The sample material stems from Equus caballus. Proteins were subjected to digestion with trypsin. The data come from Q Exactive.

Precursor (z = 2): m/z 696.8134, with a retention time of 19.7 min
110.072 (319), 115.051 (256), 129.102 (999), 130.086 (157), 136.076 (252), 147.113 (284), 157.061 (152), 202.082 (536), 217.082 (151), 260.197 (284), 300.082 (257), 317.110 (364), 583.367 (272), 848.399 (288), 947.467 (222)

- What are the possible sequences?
  SNDEVDDSAAELK [99%]

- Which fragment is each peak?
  [(129.102, "y1-18"), (130.086, "y1-17"), (147.113, "y1"), (202.082, "b2"), (260.197, "y2"), (300.082, "b3-17"), (317.110, "b3"), (848.399, "y8"), (947.467, "y9")]